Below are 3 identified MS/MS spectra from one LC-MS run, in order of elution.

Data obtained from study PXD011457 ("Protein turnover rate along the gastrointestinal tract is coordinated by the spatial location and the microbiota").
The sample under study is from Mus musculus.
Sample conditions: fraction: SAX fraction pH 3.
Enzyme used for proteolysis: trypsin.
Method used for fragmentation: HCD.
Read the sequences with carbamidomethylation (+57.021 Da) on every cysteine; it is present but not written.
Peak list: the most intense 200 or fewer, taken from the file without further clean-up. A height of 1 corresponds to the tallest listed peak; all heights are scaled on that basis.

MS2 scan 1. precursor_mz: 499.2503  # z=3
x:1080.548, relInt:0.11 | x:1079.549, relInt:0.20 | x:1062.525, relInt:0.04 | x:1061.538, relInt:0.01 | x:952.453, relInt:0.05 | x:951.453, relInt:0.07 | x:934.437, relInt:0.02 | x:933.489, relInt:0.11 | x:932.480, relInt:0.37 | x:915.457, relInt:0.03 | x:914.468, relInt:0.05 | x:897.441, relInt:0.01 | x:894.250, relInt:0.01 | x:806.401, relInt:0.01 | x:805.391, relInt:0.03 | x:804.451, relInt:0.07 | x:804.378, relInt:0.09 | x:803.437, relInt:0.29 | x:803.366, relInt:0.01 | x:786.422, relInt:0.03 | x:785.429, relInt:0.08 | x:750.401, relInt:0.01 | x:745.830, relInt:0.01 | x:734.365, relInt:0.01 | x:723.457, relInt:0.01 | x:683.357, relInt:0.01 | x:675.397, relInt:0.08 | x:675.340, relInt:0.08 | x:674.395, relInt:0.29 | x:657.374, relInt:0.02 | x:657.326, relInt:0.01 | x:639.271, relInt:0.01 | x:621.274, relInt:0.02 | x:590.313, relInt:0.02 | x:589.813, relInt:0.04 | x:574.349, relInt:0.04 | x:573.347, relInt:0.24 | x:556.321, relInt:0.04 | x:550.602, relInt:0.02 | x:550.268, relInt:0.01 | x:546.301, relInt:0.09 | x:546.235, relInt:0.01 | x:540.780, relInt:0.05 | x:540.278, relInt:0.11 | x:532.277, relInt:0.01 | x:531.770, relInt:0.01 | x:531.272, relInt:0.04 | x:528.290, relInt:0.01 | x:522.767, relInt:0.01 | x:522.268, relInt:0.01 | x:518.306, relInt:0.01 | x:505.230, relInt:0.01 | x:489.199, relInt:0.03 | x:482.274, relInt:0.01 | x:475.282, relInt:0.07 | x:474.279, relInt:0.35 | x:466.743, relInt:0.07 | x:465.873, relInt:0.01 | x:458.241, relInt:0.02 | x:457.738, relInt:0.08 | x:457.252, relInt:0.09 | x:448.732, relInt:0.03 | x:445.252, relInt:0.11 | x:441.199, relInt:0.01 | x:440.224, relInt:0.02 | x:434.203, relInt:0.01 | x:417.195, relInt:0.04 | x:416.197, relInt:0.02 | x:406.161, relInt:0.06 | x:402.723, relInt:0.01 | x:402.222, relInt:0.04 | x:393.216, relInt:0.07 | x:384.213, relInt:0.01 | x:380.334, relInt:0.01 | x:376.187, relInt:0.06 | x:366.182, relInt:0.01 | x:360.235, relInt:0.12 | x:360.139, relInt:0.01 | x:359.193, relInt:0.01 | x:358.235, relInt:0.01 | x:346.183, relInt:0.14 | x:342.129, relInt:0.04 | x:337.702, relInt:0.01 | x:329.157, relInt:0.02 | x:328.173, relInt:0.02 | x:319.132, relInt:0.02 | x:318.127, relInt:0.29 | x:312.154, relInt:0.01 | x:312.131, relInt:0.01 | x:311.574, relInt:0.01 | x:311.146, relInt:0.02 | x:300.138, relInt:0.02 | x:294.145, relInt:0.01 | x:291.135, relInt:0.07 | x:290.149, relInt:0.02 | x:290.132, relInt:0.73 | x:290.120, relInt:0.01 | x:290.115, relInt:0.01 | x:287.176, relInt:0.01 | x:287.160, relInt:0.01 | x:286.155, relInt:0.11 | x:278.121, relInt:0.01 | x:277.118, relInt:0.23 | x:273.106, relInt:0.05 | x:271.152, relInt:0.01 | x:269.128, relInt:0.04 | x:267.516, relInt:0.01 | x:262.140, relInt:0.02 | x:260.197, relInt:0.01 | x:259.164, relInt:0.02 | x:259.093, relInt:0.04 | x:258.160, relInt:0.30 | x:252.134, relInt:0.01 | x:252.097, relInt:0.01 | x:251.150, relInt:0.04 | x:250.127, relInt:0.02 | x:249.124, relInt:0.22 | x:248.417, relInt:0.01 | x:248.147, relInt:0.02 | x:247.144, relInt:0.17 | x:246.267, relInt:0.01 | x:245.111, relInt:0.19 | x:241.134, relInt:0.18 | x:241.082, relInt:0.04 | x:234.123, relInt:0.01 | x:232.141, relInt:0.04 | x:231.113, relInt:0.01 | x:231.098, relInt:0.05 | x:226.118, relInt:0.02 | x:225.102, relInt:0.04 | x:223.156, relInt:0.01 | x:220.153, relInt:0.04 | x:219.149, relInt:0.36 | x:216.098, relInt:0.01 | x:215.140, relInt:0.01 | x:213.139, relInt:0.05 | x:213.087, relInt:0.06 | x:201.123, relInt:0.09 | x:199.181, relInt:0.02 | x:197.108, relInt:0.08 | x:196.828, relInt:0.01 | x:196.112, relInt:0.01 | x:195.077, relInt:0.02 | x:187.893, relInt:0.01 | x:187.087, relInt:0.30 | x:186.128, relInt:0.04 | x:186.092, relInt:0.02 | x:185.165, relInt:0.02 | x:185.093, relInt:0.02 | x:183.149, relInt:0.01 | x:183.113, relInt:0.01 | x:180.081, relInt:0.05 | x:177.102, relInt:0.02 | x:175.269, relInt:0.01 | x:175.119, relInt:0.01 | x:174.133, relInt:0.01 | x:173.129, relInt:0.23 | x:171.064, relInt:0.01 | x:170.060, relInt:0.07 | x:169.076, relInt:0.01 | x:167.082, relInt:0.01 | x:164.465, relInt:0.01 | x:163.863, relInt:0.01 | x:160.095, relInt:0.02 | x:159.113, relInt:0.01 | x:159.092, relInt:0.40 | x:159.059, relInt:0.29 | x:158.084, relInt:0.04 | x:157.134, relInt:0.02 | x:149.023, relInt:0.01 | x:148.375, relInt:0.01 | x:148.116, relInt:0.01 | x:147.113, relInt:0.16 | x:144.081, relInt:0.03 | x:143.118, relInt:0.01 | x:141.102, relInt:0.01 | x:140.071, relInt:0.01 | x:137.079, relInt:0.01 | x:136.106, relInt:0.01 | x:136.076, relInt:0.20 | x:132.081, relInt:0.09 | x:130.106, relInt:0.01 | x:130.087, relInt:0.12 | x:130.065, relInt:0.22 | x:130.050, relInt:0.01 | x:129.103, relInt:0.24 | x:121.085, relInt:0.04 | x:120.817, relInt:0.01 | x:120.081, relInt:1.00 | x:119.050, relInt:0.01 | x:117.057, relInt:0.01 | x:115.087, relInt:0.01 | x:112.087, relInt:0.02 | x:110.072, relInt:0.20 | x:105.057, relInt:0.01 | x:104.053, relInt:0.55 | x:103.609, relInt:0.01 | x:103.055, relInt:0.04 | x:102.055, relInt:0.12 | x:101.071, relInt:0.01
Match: MWVFEETVNGRK (secure, 99%)
Source protein: Glycerol-3-phosphate dehydrogenase 1-like protein (Gpd1l, Q3ULJ0); Observed mass: 1494.729 Da
Matched peaks: 102.055 [imm. E], 104.053 [imm. M], 105.057 [imm. M M+1], 112.087 [imm. R-NH3], 120.081 [imm. F], 121.085 [imm. F M+1], 129.103 [y1-H2O], 130.087 [y1-NH3], 147.113 [y1], 148.116 [y1 M+1], 159.092 [imm. W], 160.095 [imm. W M+1], 173.129 [internal-TV-CO], 174.133 [internal-TV-CO M+1], 183.113 [internal-TV-H2O], 201.123 [internal-TV], 213.087 [internal-ET-H2O], 219.149 [internal-VF-CO], 220.153 [internal-VF-CO M+1], 231.098 [internal-ET], 241.082 [internal-EE-H2O], 247.144 [internal-VF], 248.147 [internal-VF M+1], 249.124 [internal-FE-CO], 250.127 [internal-FE-CO M+1], 258.160 [internal-WV-CO], 259.093 [internal-EE], 259.164 [internal-WV-CO M+1], 277.118 [internal-FE], 278.121 [internal-FE M+1], 286.155 [internal-WV], 287.160 [internal-WV M+1], 287.176 [y5(2+)], 290.132 [a2], 291.135 [a2 M+1], 318.127 [b2], 319.132 [b2 M+1], 328.173 [internal-NGR], 337.702 [y6(2+)], 342.129 [internal-EET-H2O], 360.139 [internal-EET], 360.235 [y3], 376.187 [internal-VFE], 393.216 [y7-H2O(2+)], 402.222 [y7(2+)], 402.723 [y7(2+) M+1], 406.161 [internal-FEE], 417.195 [b3], 457.252 [y4-NH3], 457.738 [y8-H2O(2+)], 458.241 [y8-H2O(2+) M+1], 466.743 [y8(2+)], 474.279 [y4], 475.282 [y4 M+1], 505.230 [internal-VFEE], 531.272 [y9-H2O(2+)], 531.770 [y9-H2O(2+) M+1], 532.277 [y9-H2O(2+) M+2], 540.278 [y9(2+)], 540.780 [y9(2+) M+1], 556.321 [y5-NH3], 573.347 [y5], 574.349 [y5 M+1], 589.813 [y10(2+)], 590.313 [y10(2+) M+1], 657.374 [y6-NH3], 674.395 [y6], 675.397 [y6 M+1], 785.429 [y7-H2O], 803.437 [y7], 914.468 [y8-H2O], 915.457 [y8-NH3], 932.480 [y8], 933.489 [y8 M+1], 1061.538 [y9-H2O], 1062.525 [y9-NH3], 1079.549 [y9], 1080.548 [y9 M+1]

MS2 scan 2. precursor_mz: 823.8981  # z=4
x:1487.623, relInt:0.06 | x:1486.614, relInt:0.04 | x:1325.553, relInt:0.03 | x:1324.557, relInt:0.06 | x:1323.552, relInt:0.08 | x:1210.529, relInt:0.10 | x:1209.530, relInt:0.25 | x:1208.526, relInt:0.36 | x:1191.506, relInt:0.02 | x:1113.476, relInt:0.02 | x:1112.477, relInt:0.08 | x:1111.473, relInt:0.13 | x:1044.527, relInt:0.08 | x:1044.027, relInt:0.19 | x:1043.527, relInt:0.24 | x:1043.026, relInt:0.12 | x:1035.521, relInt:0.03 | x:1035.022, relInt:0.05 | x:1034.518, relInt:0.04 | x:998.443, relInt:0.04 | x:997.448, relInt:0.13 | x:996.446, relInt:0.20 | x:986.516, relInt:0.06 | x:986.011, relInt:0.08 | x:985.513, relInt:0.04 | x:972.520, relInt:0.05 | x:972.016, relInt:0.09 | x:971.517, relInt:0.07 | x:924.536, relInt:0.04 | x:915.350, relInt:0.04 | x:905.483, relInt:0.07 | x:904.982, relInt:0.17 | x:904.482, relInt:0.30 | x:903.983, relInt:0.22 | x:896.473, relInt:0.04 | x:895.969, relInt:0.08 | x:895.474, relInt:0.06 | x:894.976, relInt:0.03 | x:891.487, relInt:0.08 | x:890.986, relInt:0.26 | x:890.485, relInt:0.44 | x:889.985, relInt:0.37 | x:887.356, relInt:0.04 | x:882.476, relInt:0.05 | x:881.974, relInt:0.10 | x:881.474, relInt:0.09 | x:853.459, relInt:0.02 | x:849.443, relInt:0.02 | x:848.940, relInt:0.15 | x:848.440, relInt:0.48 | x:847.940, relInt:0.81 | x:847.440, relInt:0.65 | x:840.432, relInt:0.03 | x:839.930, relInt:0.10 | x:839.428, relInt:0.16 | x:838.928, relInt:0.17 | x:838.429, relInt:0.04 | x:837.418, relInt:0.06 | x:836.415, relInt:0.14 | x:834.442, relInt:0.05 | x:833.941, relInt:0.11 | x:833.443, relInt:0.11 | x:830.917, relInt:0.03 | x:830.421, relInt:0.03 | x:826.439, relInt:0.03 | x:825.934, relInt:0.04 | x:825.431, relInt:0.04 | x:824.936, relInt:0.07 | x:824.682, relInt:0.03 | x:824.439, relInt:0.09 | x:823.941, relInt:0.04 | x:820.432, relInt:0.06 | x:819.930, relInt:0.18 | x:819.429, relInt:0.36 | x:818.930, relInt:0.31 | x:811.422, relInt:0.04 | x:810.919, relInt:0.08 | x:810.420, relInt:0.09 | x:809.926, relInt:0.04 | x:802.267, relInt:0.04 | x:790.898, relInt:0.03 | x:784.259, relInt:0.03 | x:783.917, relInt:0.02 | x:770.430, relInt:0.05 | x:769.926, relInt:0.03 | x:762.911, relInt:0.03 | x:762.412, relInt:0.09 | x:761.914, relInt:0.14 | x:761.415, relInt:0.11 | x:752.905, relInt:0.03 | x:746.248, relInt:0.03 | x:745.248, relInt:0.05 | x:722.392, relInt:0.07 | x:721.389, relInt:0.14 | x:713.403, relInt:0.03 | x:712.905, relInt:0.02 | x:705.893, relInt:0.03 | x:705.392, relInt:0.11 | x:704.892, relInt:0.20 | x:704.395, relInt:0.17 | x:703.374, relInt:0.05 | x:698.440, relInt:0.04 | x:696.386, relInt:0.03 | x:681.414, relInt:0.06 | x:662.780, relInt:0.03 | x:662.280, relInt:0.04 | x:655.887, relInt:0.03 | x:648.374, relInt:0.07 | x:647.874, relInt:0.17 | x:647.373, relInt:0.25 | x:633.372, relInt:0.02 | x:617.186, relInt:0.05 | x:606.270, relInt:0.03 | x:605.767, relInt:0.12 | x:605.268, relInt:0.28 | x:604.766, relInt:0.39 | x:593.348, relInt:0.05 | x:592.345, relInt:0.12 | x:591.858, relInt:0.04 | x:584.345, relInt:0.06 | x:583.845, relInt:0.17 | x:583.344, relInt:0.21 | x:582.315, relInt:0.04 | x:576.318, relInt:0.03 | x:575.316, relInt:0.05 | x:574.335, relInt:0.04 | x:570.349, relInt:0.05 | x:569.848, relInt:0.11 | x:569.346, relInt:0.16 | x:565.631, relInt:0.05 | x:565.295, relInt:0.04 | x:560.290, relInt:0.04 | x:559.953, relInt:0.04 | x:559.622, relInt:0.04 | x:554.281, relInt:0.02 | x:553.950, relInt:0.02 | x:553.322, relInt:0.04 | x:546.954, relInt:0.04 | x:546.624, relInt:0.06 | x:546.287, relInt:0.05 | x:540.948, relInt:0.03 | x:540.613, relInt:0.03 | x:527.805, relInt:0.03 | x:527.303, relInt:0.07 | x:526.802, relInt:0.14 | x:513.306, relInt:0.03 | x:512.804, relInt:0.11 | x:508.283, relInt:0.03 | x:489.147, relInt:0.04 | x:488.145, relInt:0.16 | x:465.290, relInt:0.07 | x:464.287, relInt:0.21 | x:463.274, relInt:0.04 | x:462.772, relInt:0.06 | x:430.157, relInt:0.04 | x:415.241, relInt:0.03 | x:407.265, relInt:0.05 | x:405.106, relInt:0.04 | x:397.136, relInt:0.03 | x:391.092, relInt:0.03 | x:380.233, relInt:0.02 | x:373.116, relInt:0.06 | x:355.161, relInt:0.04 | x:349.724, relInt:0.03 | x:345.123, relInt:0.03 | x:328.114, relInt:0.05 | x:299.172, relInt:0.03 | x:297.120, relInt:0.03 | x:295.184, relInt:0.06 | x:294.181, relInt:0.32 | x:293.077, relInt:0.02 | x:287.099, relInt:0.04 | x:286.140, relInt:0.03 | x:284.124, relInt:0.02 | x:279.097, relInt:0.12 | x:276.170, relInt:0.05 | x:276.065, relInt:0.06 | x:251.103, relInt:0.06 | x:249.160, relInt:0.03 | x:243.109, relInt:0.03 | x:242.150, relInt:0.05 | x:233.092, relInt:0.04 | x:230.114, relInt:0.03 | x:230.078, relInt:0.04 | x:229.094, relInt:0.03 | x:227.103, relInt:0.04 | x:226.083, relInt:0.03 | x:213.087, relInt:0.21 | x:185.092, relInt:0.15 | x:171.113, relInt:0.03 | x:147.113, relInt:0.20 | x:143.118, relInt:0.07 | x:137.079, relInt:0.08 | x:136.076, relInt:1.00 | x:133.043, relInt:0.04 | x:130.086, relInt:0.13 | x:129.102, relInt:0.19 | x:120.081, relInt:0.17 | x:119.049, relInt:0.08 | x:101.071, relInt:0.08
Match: SGRRIKPEGAIQNNDGLYDPDCDEQGLFK (secure, 99%)
Source protein: Epithelial cell adhesion molecule (Epcam, Q99JW5); Observed mass: 3291.563 Da
Matched peaks: 101.071 [imm. Q], 120.081 [imm. F], 129.102 [y1-H2O], 130.086 [y1-NH3], 133.043 [imm. C(cam)], 136.076 [imm. Y], 137.079 [imm. Y M+1], 143.118 [internal-GL-CO], 147.113 [y1], 171.113 [internal-GL], 185.092 [internal-DP-CO], 213.087 [internal-DP], 227.103 [internal-PE], 229.094 [internal-NN], 230.078 [internal-ND], 242.150 [internal-IQ], 243.109 [internal-QN], 251.103 [internal-YD-CO], 276.065 [internal-DC], 276.170 [y2-H2O], 279.097 [internal-YD], 284.124 [internal-PEG], 286.140 [internal-DGL], 287.099 [internal-NDG], 294.181 [y2], 295.184 [y2 M+1], 299.172 [internal-QGL], 328.114 [internal-DPD], 349.724 [b6(2+)], 355.161 [internal-PEGA], 373.116 [internal-PDC], 391.092 [internal-DCD], 405.106 [internal-CDE], 407.265 [y3], 430.157 [internal-DEQG], 462.772 [b8(2+)], 463.274 [b8(2+) M+1], 464.287 [y4], 465.290 [y4 M+1], 488.145 [internal-DPDC], 489.147 [internal-DPDC M+1], 526.802 [b10(2+)], 527.303 [b10(2+) M+1], 527.805 [b10(2+) M+2], 546.287 [b15(3+)], 546.624 [b15(3+) M+1], 546.954 [b15(3+) M+2], 553.322 [b5-NH3], 565.295 [b16(3+)], 565.631 [b16(3+) M+1], 574.335 [b11-H2O(2+)], 575.316 [y5-NH3], 576.318 [y5-NH3 M+1], 583.344 [b11(2+)], 583.845 [b11(2+) M+1], 584.345 [b11(2+) M+2], 592.345 [y5], 593.348 [y5 M+1], 604.766 [y10(2+)], 605.268 [y10(2+) M+1], 605.767 [y10(2+) M+2], 606.270 [y10(2+) M+3], 617.186 [internal-PDCDE], 647.373 [b12(2+)], 647.874 [b12(2+) M+1], 648.374 [b12(2+) M+2], 662.280 [y11(2+)], 662.780 [y11(2+) M+1], 681.414 [b6-NH3], 698.440 [b6], 703.374 [y6-H2O], 704.395 [b13(2+)], 704.892 [b13(2+) M+1], 705.392 [b13(2+) M+2], 705.893 [b13(2+) M+3], 721.389 [y6], 722.392 [y6 M+1], 745.248 [internal-PDCDEQ], 746.248 [internal-PDCDEQ M+1], 752.905 [b14-NH3(2+)], 761.415 [b14(2+)], 761.914 [b14(2+) M+1], 762.412 [b14(2+) M+2], 762.911 [b14(2+) M+3], 809.926 [b15-H2O(2+)], 810.420 [b15-NH3(2+)], 810.919 [b15-NH3(2+) M+1], 811.422 [b15-NH3(2+) M+2], 818.930 [b15(2+)], 819.429 [b15(2+) M+1], 819.930 [b15(2+) M+2], 820.432 [b15(2+) M+3], 836.415 [y7], 837.418 [y7 M+1], 838.429 [y7 M+2], 838.928 [b16-NH3(2+)], 839.428 [b16-NH3(2+) M+1], 839.930 [b16-NH3(2+) M+2], 840.432 [b16-NH3(2+) M+3], 847.440 [b16(2+)], 847.940 [b16(2+) M+1], 848.440 [b16(2+) M+2], 848.940 [b16(2+) M+3], 894.976 [b17-H2O(2+)], 895.474 [b17-NH3(2+)], 895.969 [b17-NH3(2+) M+1], 896.473 [b17-NH3(2+) M+2], 903.983 [b17(2+)], 904.482 [b17(2+) M+1], 904.982 [b17(2+) M+2], 905.483 [b17(2+) M+3], 924.536 [b8], 985.513 [b18(2+)], 986.011 [b18(2+) M+1], 986.516 [b18(2+) M+2], 996.446 [y8], 997.448 [y8 M+1], 998.443 [y8 M+2], 1034.518 [b19-NH3(2+)], 1035.022 [b19-NH3(2+) M+1], 1035.521 [b19-NH3(2+) M+2], 1043.026 [b19(2+)], 1043.527 [b19(2+) M+1], 1044.027 [b19(2+) M+2], 1044.527 [b19(2+) M+3], 1111.473 [y9], 1112.477 [y9 M+1], 1113.476 [y9 M+2], 1191.506 [y10-NH3], 1208.526 [y10], 1209.530 [y10 M+1], 1210.529 [y10 M+2], 1323.552 [y11], 1324.557 [y11 M+1], 1325.553 [y11 M+2], 1486.614 [y12], 1487.623 [y12 M+1]

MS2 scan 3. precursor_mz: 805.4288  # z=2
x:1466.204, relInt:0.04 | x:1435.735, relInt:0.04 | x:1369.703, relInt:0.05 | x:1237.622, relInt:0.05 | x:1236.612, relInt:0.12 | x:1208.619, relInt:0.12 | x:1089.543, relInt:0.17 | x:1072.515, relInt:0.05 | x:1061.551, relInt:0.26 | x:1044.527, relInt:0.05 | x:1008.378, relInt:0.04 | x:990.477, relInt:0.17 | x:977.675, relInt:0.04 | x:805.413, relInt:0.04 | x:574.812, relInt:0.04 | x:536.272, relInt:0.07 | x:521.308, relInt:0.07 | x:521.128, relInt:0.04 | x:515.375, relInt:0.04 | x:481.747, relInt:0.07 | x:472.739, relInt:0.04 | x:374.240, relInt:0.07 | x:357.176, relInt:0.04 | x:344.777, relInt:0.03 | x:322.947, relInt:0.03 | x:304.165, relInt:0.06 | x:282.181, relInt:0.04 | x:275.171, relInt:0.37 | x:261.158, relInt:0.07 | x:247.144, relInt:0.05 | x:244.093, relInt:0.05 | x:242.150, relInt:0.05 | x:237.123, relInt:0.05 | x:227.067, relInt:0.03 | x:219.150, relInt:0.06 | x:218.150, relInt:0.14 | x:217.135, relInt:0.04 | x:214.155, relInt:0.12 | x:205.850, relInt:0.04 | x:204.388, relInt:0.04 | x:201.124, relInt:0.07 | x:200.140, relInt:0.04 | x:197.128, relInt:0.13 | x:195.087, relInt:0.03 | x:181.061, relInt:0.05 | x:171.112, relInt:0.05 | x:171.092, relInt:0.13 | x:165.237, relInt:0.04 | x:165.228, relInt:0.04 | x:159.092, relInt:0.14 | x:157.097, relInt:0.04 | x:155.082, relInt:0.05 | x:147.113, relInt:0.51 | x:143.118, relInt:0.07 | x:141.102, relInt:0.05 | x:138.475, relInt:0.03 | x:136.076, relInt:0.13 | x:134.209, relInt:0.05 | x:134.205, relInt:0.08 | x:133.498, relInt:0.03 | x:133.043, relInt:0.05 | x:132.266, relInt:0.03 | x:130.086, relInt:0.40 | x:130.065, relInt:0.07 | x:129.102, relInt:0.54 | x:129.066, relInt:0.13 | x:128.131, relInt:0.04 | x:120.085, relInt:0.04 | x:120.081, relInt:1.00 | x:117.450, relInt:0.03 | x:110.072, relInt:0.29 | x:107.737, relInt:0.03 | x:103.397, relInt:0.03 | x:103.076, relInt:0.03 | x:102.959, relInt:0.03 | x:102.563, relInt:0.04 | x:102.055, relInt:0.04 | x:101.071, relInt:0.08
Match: QLGFRDSWVFVGAK (secure, 99%)
Source protein: Protein FAM3D (Fam3d, P97805); Observed mass: 1608.843 Da
Matched peaks: 101.071 [a1], 120.081 [imm. F], 129.066 [internal-GA], 129.102 [y1-H2O], 130.086 [y1-NH3], 143.118 [internal-LG-CO], 147.113 [y1], 157.097 [internal-VG], 159.092 [imm. W], 171.112 [internal-LG], 200.140 [y2-H2O], 201.124 [y2-NH3], 214.155 [a2], 218.150 [y2], 219.150 [internal-VF-CO], 242.150 [b2], 247.144 [internal-VF], 275.171 [y3], 304.165 [internal-FVG], 374.240 [y4], 521.308 [y5], 536.272 [b9-H2O(2+)], 990.477 [b8], 1061.551 [a9], 1072.515 [b9-NH3], 1089.543 [b9], 1208.619 [a10], 1236.612 [b10], 1237.622 [b10 M+1]